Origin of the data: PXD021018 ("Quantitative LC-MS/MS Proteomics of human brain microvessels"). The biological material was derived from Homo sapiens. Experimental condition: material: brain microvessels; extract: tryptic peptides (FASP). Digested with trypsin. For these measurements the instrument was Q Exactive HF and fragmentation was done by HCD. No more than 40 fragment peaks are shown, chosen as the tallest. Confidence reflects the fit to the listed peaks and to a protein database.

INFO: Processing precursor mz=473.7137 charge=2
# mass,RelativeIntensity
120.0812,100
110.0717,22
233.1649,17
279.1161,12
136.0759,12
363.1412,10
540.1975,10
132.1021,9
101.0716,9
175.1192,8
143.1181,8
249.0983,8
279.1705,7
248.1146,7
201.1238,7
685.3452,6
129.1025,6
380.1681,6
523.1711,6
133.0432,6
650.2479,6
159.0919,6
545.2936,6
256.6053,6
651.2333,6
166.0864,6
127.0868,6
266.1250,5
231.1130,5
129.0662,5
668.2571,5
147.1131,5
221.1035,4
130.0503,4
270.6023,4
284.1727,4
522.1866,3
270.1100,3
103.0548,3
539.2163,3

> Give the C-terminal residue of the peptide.
It is leucine or isoleucine (L/I).

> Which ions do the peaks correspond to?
[(132.1021, "y1 +L"), (279.1705, "y2 +F"), (266.1250, "b2 +QH"), (380.1681, "b3 +N"), (540.1975, "b4 +C[+57.0215]"), (270.6023, "b4(2+)"), (668.2571, "b5 +Q"), (248.1146, "b2-18"), (249.0983, "b2-17"), (363.1412, "b3-17"), (522.1866, "b4-18"), (523.1711, "b4-17"), (650.2479, "b5-18"), (651.2333, "b5-17"), (101.0716, "a1"), (110.0717, "imm. H"), (120.0812, "imm. F"), (133.0432, "imm. C(cam)")]

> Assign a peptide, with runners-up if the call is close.
QHNC[+57.0215]QFL
Certainty: 98%